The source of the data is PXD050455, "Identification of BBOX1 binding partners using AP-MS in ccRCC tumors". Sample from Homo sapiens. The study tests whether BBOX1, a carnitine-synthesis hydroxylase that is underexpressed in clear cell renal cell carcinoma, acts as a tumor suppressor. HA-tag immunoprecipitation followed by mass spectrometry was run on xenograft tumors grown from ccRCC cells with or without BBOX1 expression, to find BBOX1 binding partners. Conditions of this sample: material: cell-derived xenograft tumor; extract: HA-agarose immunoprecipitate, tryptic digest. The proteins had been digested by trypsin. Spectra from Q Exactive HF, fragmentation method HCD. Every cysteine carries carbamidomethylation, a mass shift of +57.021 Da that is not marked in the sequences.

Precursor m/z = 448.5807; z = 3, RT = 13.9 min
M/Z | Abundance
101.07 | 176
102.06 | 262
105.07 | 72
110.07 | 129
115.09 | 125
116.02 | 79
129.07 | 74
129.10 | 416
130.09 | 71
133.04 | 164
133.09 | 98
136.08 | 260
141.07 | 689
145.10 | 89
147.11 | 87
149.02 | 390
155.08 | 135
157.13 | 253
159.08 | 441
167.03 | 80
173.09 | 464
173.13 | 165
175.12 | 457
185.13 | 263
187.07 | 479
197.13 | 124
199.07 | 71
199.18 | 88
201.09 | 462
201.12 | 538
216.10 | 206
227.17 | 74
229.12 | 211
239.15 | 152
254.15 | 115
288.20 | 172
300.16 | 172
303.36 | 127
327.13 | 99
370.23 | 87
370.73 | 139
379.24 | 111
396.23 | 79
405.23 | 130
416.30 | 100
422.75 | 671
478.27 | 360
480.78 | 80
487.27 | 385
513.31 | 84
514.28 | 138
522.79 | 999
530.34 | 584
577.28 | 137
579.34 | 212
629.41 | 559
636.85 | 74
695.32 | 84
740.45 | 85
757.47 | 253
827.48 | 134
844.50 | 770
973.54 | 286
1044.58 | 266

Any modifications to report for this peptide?
No modification to report.

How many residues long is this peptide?
12 residues in total.

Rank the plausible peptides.
ADIAESQVNKLR
Confidence: 99%
Other candidates: -

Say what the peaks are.
175.12 (y_1), 288.20 (y_2), 416.30 (y_3), 530.34 (y_4), 629.41 (y_5), 757.47 (y_6), 379.24 (y_6 2+), 844.50 (y_7), 422.75 (y_7 2+), 973.54 (y_8), 487.27 (y_8 2+), 1044.58 (y_9), 522.79 (y_9 2+), 579.34 (y_10 2+), 636.85 (y_11 2+), 187.07 (b_2), 300.16 (b_3), 513.31 (y_4-NH3), 370.73 (y_6-NH3 2+), 827.48 (y_7-NH3), 478.27 (y_8-H2O 2+), 514.28 (y_9-NH3 2+), 159.08 (a_2), 157.13 (IA-CO internal), 173.09 (AE-CO internal), 185.13 (IA internal), 201.09 (AE internal), 201.12 (DI-CO internal), 216.10 (SQ internal), 229.12 (DI internal), 101.07 (immonium Q), 102.06 (immonium E)

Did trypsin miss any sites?
After K10; 1 in total.

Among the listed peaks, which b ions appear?
b2 and b3.